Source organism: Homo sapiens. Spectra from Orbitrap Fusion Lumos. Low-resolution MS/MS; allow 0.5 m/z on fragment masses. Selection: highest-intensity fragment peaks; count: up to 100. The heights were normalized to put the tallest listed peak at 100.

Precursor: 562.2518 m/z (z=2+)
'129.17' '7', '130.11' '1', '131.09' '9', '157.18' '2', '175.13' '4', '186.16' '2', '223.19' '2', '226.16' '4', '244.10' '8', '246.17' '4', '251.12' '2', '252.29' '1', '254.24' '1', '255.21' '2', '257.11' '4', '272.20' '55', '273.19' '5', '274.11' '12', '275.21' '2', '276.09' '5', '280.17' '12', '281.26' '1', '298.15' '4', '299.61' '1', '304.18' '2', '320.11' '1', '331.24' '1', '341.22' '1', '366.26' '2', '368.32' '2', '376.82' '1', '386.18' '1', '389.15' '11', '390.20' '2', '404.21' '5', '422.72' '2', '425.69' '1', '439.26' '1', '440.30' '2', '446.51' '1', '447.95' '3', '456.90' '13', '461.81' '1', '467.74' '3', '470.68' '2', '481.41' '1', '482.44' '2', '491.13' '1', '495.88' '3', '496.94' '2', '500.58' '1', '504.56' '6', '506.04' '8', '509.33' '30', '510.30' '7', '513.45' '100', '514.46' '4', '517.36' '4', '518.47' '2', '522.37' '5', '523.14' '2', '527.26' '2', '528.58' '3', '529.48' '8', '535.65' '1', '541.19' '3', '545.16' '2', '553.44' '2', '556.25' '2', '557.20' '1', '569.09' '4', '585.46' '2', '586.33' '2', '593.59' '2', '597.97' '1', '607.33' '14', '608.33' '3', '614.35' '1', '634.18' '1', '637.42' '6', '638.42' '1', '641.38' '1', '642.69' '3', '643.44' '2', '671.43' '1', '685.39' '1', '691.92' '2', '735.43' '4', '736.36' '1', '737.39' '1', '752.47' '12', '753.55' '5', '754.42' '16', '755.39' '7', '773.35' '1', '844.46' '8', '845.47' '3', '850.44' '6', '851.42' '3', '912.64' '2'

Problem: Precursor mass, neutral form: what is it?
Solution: The neutral mass is 1122.489 Da, from (m/z − 1.00728) × 2.

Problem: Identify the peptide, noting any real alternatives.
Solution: LC[Carbamidomethyl]DKPAS[Phospho]PR, high

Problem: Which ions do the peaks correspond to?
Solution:
513.45 parent-98^2+
272.20 y2
509.33 y5-98
754.42 b7-98
607.33 y5
456.90 y8-98^2+
752.47 y7-98
274.11 b2
389.15 b3
755.39 b7-98 isotope
850.44 y7
637.42 y6-98
753.55 y7-98 isotope
735.43 y6
517.36 b4
175.13 y1
246.17 a2
851.42 b8-98
608.33 y5 isotope
390.20 b3 isotope
368.32 y6^2+
518.47 b4 isotope
736.36 y6 isotope
638.42 y6-98 isotope

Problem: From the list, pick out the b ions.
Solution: b2, b3 and b4.

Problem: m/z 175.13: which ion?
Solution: m/z 175.13 is identified as y1, representing the last residue (R), charge 1+.

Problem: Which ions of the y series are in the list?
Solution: y1, y2, y5, y6 and y7.